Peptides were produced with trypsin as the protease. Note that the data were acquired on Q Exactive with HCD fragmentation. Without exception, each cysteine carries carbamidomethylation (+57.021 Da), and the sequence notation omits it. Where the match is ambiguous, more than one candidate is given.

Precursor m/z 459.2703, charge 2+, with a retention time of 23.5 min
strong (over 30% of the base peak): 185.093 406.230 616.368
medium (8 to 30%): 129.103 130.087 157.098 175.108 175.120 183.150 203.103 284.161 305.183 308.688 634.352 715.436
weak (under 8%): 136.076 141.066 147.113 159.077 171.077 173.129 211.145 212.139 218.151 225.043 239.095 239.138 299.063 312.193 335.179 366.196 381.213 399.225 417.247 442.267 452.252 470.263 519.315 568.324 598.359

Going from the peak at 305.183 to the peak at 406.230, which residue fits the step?
The step is 101.047; threonine (T) has residue mass 101.048 and matches it.

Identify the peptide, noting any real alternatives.
1) TTVPITSAK [high, 99%]

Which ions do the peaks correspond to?
129.103	y1-H2O
130.087	y1-NH3
141.066	int(SA-H2O)
147.113	y1
159.077	int(SA)
175.108	a2
183.150	int(PI-CO)
185.093	b2-H2O
203.103	b2
211.145	int(PI)
218.151	y2
284.161	b3-H2O
305.183	y3
308.688	y6^2
312.193	int(PIT)
381.213	b4-H2O
399.225	b4
406.230	y4
470.263	int(PITSA)
519.315	y5
598.359	y6-H2O
616.368	y6
715.436	y7